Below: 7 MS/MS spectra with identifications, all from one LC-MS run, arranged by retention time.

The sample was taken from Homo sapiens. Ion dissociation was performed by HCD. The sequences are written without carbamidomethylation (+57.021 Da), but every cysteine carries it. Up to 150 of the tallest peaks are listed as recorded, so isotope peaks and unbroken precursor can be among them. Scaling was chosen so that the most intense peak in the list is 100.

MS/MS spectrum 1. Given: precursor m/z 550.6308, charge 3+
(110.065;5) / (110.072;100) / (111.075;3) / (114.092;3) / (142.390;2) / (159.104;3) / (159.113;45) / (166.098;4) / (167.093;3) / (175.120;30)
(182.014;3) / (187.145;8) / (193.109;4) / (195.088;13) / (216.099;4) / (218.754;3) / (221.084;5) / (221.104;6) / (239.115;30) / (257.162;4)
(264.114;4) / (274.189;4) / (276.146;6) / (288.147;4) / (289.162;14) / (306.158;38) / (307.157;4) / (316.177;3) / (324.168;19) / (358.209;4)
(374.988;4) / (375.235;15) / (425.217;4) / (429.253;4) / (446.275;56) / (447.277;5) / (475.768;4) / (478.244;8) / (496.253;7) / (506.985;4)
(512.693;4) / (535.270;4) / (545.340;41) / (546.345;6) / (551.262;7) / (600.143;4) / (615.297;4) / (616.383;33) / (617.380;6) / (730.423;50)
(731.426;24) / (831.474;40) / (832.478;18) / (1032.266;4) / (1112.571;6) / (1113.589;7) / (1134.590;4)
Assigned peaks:
y1 175.120
y2 274.189
y3 375.235
y4 446.275
y5 545.340
y6 616.383
y7 730.423
y8 831.474
b3 324.168
b4 425.217
y2-NH3 257.162
y3-NH3 358.209
y4-NH3 429.253
y9-H2O 2+ 475.768
b3-H2O 306.158
a2 159.113
internal GH-CO 167.093
internal GH 195.088
internal TN 216.099
internal HT-H2O 221.104
internal HT 239.115
imm(H) 110.072
imm(H) isotope 111.075
y4 isotope 447.277
y5 isotope 546.345
y7 isotope 731.426
y8 isotope 832.478
What it could be:
1. SVHTLSGHTNAVATVR, confident
Modified residues: none
Theoretical neutral mass: 1648.8645 Da
Precursor neutral mass: 1648.871 Da
Order not fixed by the main ion series: S1-H3, L5-H8

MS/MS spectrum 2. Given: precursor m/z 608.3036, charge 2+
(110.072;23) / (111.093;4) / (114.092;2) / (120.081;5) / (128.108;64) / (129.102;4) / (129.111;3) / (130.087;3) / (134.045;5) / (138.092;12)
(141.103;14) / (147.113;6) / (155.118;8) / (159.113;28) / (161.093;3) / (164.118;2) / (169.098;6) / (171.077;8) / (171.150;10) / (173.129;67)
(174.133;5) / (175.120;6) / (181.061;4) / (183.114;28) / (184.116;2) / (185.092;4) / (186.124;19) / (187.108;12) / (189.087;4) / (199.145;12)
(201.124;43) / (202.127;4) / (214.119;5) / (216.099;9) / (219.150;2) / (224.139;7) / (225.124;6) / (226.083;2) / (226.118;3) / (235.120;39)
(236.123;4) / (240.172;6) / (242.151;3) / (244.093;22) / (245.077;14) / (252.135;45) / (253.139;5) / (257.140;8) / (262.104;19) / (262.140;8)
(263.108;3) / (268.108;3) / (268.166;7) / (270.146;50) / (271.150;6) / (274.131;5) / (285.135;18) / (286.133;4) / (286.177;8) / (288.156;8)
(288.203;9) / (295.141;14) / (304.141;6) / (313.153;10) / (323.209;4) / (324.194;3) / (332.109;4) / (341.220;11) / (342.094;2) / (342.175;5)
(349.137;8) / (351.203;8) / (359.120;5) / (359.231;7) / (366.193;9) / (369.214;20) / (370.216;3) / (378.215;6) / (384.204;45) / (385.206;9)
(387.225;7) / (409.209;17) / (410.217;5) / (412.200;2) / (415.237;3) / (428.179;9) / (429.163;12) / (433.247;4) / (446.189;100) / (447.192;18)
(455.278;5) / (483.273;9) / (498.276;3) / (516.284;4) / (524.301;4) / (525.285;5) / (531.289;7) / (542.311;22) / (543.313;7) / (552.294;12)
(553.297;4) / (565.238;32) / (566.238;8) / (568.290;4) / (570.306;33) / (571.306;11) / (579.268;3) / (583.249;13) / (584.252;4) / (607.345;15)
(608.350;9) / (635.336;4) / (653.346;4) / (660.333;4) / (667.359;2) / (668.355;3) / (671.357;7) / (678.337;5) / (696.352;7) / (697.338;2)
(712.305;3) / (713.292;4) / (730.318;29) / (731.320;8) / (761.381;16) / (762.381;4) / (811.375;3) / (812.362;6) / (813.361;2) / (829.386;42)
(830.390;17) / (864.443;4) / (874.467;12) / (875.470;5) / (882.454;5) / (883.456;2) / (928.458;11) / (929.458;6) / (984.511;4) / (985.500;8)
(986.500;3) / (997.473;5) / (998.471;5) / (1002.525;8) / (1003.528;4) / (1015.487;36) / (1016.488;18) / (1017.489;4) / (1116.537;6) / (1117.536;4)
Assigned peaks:
y1 134.045
y2 262.104
y3 349.137
y4 446.189
y5 583.249
y6 730.318
y7 829.386
y8 928.458
y9 1015.487
y10 1116.537
b2 201.124
b3 288.156
b4 387.225
y2-H2O 244.093
y2-NH3 245.077
y3-NH3 332.109
y4-H2O 428.179
y4-NH3 429.163
y5-H2O 565.238
y6-H2O 712.305
y6-NH3 713.292
y7-H2O 811.375
y7-NH3 812.362
y9-H2O 997.473
b2-H2O 183.114
b3-H2O 270.146
b4-H2O 369.214
a2 173.129
a4 359.231
internal SV-CO 159.113
internal TS-CO 161.093
internal SV-H2O 169.098
internal TS-H2O 171.077
internal VV-CO 171.150
internal PS 185.092
internal SV 187.108
internal TS 189.087
internal VV 199.145
internal SQ 216.099
internal HP 235.120
internal FH-CO 257.140
internal SVV-H2O 268.166
internal FH 285.135
internal SVV 286.177
internal PSQ-H2O 295.141
internal PSQ 313.153
internal VFH 384.204
internal SVVF 433.247
internal VVFH 483.273
imm(H) 110.072
imm(F) 120.081
a2 isotope 174.133
b2-H2O isotope 184.116
b2 isotope 202.127
internal HP isotope 236.123
y2 isotope 263.108
b3-H2O isotope 271.150
b4-H2O isotope 370.216
internal VFH isotope 385.206
y4 isotope 447.192
y5-H2O isotope 566.238
y5 isotope 584.252
y6 isotope 731.320
y7-NH3 isotope 813.361
y7 isotope 830.390
y8 isotope 929.458
y9-H2O isotope 998.471
y9 isotope 1016.488
y9 2nd isotope 1017.489
y10 isotope 1117.536
What it could be:
1. VTSVVFHPSQD, confident
Modified residues: none
Theoretical neutral mass: 1214.5932 Da
Precursor neutral mass: 1214.593 Da
Order not fixed by the main ion series: none

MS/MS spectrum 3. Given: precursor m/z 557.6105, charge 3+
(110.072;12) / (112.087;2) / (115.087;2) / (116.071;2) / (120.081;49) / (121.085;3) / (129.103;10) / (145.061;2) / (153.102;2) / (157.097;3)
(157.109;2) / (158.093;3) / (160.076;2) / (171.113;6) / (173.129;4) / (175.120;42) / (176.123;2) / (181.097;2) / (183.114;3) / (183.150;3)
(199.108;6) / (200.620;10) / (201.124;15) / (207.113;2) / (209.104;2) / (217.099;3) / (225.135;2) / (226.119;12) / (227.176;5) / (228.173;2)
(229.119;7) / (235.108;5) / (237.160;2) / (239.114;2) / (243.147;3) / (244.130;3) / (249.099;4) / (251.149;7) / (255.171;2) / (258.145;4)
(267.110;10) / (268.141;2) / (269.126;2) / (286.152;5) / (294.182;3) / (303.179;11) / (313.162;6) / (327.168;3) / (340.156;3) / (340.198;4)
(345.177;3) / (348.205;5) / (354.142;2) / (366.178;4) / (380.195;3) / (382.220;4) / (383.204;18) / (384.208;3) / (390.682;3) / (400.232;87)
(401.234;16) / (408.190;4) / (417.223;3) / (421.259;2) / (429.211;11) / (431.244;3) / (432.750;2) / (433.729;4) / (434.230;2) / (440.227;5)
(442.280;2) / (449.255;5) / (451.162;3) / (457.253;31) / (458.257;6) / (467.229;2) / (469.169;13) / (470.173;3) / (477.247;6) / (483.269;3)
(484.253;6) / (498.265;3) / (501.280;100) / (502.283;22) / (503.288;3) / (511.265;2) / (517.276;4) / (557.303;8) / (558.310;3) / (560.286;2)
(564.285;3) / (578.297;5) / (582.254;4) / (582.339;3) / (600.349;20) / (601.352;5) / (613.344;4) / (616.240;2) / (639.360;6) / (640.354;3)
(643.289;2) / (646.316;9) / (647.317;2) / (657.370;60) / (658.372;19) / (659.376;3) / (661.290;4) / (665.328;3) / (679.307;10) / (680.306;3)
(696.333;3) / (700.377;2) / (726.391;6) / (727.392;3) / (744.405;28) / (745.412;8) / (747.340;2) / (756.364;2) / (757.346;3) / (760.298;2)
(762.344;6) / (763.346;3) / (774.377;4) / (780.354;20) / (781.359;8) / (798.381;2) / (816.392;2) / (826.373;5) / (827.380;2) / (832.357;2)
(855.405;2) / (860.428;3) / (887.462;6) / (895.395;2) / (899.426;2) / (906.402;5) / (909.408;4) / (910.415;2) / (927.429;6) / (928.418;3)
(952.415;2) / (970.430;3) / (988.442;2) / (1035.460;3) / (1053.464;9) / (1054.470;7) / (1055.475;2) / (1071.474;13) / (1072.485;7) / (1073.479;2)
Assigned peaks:
y1 175.120
y2 303.179
y3 400.232
y3 2+ 200.620
y4 501.280
y5 600.349
y6 657.370
y7 744.405
b2 199.108
b4 449.255
b5 578.297
b6 665.328
b7 780.354
b7 2+ 390.682
b8 927.429
b10 1071.474
y1-H2O 157.109
y1-NH3 158.093
y2-NH3 286.152
y3-H2O 382.220
y3-NH3 383.204
y4-H2O 483.269
y4-NH3 484.253
y5-H2O 582.339
y6-H2O 639.360
y7-H2O 726.391
b2-H2O 181.097
b3-H2O 294.182
b4-H2O 431.244
b5-H2O 560.286
b7-H2O 762.344
b8-H2O 909.408
b10-H2O 1053.464
a2 171.113
a4 421.259
a8 899.426
internal GV-CO 129.103
internal SG 145.061
internal GV 157.097
internal VT-CO 173.129
internal VT-H2O 183.114
internal VT 201.124
internal FS-CO 207.113
internal FS-H2O 217.099
internal PQ 226.119
internal FS 235.108
internal HE-CO 239.114
internal SGV 244.130
internal HE-H2O 249.099
internal LH 251.149
internal GVT 258.145
internal HE 267.110
internal TPQ 327.168
internal SGVT 345.177
internal PLH 348.205
internal HES 354.142
internal LHE 380.195
internal LHES 467.229
internal HESD 469.169
internal PLHE 477.247
internal PLHESD 679.307
imm(H) 110.072
imm(R-NH3) 112.087
imm(F) 120.081
imm(F) isotope 121.085
y1 isotope 176.123
y3-NH3 isotope 384.208
y3 isotope 401.234
internal HESD isotope 470.173
y4 isotope 502.283
y4 2nd isotope 503.288
y5 isotope 601.352
y6 isotope 658.372
y6 2nd isotope 659.376
internal PLHESD isotope 680.306
y7-H2O isotope 727.392
y7 isotope 745.412
b7-H2O isotope 763.346
b7 isotope 781.359
b8-H2O isotope 910.415
b10-H2O isotope 1054.470
b10-H2O 2nd isotope 1055.475
b10 isotope 1072.485
b10 2nd isotope 1073.479
What it could be:
1. TPLHESDFSGVTPQR, confident
Modified residues: none
Theoretical neutral mass: 1669.8060 Da
Precursor neutral mass: 1669.810 Da
Order not fixed by the main ion series: T1-P2, L3-H4

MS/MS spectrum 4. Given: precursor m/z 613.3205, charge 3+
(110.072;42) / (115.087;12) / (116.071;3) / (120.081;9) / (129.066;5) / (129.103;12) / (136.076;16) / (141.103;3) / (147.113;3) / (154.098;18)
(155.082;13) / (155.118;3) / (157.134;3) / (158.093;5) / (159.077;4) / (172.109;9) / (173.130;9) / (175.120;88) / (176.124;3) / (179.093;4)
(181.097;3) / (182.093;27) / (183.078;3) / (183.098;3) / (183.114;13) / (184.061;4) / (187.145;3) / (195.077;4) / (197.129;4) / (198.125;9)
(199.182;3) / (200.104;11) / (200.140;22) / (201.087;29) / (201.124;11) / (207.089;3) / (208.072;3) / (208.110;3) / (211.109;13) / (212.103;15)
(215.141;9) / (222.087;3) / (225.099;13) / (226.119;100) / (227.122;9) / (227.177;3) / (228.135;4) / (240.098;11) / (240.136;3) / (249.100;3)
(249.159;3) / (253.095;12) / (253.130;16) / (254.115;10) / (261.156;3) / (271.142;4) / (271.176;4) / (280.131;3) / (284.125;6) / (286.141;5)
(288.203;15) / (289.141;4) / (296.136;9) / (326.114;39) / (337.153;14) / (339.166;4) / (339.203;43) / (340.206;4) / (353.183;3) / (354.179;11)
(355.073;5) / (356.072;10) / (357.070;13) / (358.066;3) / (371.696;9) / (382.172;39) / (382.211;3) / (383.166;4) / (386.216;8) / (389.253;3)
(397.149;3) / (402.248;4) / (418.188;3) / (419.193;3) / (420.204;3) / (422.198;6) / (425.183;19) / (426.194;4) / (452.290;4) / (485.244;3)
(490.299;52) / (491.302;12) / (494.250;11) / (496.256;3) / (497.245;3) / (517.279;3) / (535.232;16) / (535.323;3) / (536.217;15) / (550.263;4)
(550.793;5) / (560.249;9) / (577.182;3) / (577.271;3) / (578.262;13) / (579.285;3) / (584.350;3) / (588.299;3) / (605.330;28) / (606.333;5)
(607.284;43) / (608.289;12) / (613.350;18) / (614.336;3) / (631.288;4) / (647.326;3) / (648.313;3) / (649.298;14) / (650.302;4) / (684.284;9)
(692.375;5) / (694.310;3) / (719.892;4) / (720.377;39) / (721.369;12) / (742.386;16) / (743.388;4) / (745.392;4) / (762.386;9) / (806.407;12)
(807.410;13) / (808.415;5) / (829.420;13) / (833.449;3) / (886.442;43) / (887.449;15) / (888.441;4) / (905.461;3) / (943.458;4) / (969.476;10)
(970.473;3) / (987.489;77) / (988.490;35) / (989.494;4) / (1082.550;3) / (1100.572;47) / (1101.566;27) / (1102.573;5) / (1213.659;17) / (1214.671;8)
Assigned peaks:
y1 175.120
y2 288.203
y3 389.253
y4 490.299
y5 605.330
y6 742.386
y6 2+ 371.696
y7 829.420
y8 886.442
y9 987.489
y9 2+ 494.250
y10 1100.572
y10 2+ 550.793
y11 1213.659
y13 2+ 719.892
b2 200.104
b3 271.142
b5 497.245
y1-NH3 158.093
y2-NH3 271.176
y5-NH3 588.299
y9-H2O 969.476
y9-H2O 2+ 485.244
y10-H2O 1082.550
b2-H2O 182.093
b2-NH3 183.078
b3-H2O 253.130
b3-NH3 254.115
b4-H2O 382.172
b6-H2O 607.284
b7-H2O 720.377
b8-H2O 833.449
a2 172.109
internal TG 159.077
internal IT-CO 187.145
internal IT-H2O 197.129
internal PQ-CO 198.125
internal II-CO 199.182
internal AE 201.087
internal SH-H2O 207.089
internal IT 215.141
internal SH 225.099
internal PQ 226.119
internal II 227.177
internal HD 253.095
internal PQI 339.203
internal TGSH 383.166
internal GSHD 397.149
internal PQII 452.290
imm(H) 110.072
y1 isotope 176.124
b2-H2O isotope 183.098
internal PQ isotope 227.122
internal PQI isotope 340.206
y4 isotope 491.302
y5 isotope 606.333
b6-H2O isotope 608.289
y6 isotope 743.388
y8 isotope 887.449
y9-H2O isotope 970.473
y9 isotope 988.490
y9 2nd isotope 989.494
y10 isotope 1101.566
y10 2nd isotope 1102.573
y11 isotope 1214.671
What it could be:
1. QAAEPQIITGSHDTTIR, confident
Modified residues: none
Theoretical neutral mass: 1836.9330 Da
Precursor neutral mass: 1836.940 Da
Order not fixed by the main ion series: Q1-A2

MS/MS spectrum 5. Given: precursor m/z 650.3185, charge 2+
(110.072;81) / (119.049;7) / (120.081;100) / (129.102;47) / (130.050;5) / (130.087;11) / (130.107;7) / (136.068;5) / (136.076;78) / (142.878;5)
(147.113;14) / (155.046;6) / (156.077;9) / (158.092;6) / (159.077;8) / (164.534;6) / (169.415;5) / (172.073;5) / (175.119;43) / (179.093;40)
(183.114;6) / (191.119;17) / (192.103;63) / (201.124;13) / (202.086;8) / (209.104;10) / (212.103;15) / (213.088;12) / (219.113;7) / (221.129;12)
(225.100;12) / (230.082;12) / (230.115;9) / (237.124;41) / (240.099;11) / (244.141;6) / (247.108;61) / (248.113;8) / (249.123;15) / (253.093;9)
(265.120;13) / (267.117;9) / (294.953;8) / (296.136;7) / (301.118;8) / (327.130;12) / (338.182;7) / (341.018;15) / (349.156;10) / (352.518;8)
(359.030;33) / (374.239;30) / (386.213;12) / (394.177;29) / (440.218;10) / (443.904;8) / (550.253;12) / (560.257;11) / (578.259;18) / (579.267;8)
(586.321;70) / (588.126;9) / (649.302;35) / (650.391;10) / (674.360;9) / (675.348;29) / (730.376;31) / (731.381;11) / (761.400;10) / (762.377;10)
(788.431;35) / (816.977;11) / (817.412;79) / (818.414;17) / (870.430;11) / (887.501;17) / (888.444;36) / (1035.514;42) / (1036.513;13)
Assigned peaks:
y1 147.113
y3 374.239
y5 586.321
y7 730.376
y8 817.412
y9 888.444
y10 1035.514
b2 265.120
y1-H2O 129.102
y1-NH3 130.087
y9-H2O 870.430
b2-H2O 247.108
b3-H2O 394.177
a2 237.124
internal AS 159.077
internal FA-CO 191.119
internal PD 213.088
internal FA 219.113
internal TF-CO 221.129
internal TF 249.123
internal PDN 327.130
internal PDNI 440.218
imm(F) 120.081
imm(Y) 136.076
y1-H2O isotope 130.107
b2-H2O isotope 248.113
y7 isotope 731.381
y8 isotope 818.414
y10 isotope 1036.513
What it could be:
1. YTFASGSPDNIK, confident
Modified residues: none
Theoretical neutral mass: 1298.6143 Da
Precursor neutral mass: 1298.622 Da
Order not fixed by the main ion series: Y1-T2, G6-S7, P8-D9, N10-I11

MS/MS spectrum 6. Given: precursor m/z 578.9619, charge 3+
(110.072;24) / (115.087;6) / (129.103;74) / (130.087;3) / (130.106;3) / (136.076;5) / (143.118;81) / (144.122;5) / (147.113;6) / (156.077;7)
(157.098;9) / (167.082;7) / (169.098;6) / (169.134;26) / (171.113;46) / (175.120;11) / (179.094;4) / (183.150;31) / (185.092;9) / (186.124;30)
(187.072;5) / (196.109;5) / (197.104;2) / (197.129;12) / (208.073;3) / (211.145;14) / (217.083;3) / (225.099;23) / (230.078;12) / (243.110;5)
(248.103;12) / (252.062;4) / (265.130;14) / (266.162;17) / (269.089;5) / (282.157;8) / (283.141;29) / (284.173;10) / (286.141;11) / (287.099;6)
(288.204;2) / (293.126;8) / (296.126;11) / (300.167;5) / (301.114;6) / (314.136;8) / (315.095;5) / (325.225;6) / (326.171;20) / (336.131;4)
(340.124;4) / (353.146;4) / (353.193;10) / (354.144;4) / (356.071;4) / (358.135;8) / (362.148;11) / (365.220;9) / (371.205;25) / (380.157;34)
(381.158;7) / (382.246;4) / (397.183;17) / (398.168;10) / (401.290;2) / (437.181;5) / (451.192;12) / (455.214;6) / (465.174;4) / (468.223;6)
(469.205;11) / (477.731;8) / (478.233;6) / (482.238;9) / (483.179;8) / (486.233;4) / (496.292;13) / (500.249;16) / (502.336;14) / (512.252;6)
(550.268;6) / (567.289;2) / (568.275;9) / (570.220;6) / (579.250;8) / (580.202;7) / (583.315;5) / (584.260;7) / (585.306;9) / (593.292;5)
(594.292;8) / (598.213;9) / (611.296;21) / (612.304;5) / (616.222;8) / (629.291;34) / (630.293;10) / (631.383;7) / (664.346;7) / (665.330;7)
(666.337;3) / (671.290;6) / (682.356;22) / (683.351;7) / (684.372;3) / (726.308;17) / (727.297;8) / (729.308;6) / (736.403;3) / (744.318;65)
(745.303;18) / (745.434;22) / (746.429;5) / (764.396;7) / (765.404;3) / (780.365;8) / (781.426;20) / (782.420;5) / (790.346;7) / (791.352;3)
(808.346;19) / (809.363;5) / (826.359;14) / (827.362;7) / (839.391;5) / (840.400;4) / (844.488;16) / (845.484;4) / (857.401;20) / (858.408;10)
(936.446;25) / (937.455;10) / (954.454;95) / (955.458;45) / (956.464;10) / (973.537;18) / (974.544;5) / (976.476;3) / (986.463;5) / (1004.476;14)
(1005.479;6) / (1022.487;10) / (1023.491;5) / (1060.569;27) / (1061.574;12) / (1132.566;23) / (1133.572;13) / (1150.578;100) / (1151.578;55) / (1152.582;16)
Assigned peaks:
y1 147.113
y2 284.173
y3 371.205
y4 500.249
y5 629.291
y6 744.318
y7 857.401
y8 954.454
y8 2+ 477.731
y10 1150.578
b2 171.113
b3 286.141
b6 585.306
b7 682.356
b8 781.426
y1-H2O 129.103
y1-NH3 130.087
y2-H2O 266.162
y3-H2O 353.193
y4-H2O 482.238
y6-H2O 726.308
y6-NH3 727.297
y7-H2O 839.391
y8-H2O 936.446
y10-H2O 1132.566
b6-H2O 567.289
b6-NH3 568.275
b7-H2O 664.346
b7-NH3 665.330
b8-NH3 764.396
a2 143.118
internal PV-CO 169.134
internal PL-CO 183.150
internal GK 186.124
internal AD 187.072
internal SH-CO 197.104
internal PV 197.129
internal PL 211.145
internal ES 217.083
internal SH 225.099
internal DN 230.078
internal DNG 287.099
internal NGK 300.167
internal ADN 301.114
internal KPV 325.225
internal PLD 326.171
internal ESH-H2O 336.131
internal ESH 354.144
internal ADNG 358.135
internal GKPV 382.246
internal PLDE 455.214
internal PLDEE 584.260
internal PLDEES 671.290
imm(H) 110.072
y1-H2O isotope 130.106
a2 isotope 144.122
y8 2+ isotope 478.233
y5 isotope 630.293
b7-NH3 isotope 666.337
b8-NH3 isotope 765.404
y7-H2O isotope 840.400
y7 isotope 858.408
y8-H2O isotope 937.455
y8 isotope 955.458
y8 2nd isotope 956.464
y10-H2O isotope 1133.572
y10 isotope 1151.578
y10 2nd isotope 1152.582
What it could be:
1. VADNGKPVPLDEESHK, confident
Modified residues: none
Theoretical neutral mass: 1733.8584 Da
Precursor neutral mass: 1733.864 Da
Order not fixed by the main ion series: V1-A2, N4-K6

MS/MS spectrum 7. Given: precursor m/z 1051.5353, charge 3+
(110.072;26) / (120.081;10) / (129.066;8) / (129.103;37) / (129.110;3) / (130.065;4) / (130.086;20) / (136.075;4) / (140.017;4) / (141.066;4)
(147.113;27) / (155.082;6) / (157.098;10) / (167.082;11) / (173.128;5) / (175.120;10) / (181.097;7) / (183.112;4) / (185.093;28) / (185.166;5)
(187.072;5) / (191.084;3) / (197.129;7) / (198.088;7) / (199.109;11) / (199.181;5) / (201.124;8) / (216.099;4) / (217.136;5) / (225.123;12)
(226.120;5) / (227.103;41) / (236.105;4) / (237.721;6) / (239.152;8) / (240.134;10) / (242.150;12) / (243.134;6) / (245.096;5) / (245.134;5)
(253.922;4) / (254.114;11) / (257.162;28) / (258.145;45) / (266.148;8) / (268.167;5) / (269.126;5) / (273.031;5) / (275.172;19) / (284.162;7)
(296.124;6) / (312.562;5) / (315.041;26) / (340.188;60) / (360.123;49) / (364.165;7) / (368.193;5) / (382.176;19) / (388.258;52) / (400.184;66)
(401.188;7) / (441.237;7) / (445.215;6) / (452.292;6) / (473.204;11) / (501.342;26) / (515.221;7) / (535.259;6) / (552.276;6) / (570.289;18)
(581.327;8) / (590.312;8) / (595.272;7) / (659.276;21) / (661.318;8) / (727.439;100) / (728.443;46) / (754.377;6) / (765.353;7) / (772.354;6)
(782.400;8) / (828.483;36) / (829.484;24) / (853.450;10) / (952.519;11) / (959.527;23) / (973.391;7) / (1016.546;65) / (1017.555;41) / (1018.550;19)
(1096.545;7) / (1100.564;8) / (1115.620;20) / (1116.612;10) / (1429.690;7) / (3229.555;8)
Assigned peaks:
y1 147.113
y2 275.172
y3 388.258
y4 501.342
y6 727.439
y7 828.483
y8 959.527
y9 1016.546
y10 1115.620
b3 268.167
b6 570.289
b8 754.377
b9 853.450
b10 952.519
y1-H2O 129.103
y1-NH3 130.086
y2-H2O 257.162
y2-NH3 258.145
b6-H2O 552.276
internal VPS 284.162
internal PEI 340.188
internal PM[Oxidation]D 360.123
internal PSSQ 400.184
internal TPEI 441.237
internal PM[Oxidation]DLGE 659.276
internal PSSQ isotope 401.188
y6 isotope 728.443
y7 isotope 829.484
y9 isotope 1017.555
y9 2nd isotope 1018.550
What it could be:
1. AVPSSQPSVVGAGEPM[Oxidation]DLGELVGMTPEIIQK, fairly confident
Modified residues: oxidation on M16
Theoretical neutral mass: 3151.5781 Da
Precursor neutral mass: 3151.584 Da
Order not fixed by the main ion series: A1-P3, S4-Q6, P7-S8, G11-L21, P26-E27